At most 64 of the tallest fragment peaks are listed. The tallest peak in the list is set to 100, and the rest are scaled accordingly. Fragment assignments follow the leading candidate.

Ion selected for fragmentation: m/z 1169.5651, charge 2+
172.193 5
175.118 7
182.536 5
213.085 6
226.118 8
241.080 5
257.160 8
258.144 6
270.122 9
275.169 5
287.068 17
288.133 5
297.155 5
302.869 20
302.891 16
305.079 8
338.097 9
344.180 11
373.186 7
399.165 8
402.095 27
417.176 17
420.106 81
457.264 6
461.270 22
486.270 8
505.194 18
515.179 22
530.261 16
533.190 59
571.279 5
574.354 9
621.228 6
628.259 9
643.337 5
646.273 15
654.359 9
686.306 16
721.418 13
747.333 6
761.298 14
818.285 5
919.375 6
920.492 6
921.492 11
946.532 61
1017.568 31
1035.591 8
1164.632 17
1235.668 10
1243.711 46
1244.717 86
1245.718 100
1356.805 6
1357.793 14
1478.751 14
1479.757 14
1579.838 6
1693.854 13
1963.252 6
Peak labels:
226.12	internal PQ
241.08	b2-64
257.16	y2-18
258.14	y2-17
275.17	y2
287.07	b2-18
297.16	internal APQ
305.08	b2
373.19	internal PQF
402.10	b3-18
420.11	b3
461.27	y4
486.27	internal PQFL
505.19	a4
515.18	b4-18
533.19	b4
574.35	y5
628.26	b5-18
646.27	b5
721.42	y6
761.30	b6
946.53	y8
1017.57	y9
1164.63	y10
1235.67	y11
1478.75	y13
1479.76	y13 isotope
Best hit: (+42.01)-DM(+15.99)DLIDVNEAFAPQFLSVQK
Posterior probability: 0.85
Mods: acetylation on the N-terminus and oxidation on M2; Calculated monoisotopic mass: 2337.1199 Da; Share of listed intensity explained: 51%; Protein match: 3-ketoacyl-CoA thiolase, mitochondrial (Acaa2, Q8BWT1); Precursor neutral mass: 2337.116 Da; Order taken from the database: D1-M2, N8-E9, P13-Q14, S17-V18, Q19-K20

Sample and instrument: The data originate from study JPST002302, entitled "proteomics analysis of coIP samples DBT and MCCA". Sample from Mus musculus. For digestion, trypsin was used. For these measurements the instrument was Q Exactive and fragmentation was done by HCD.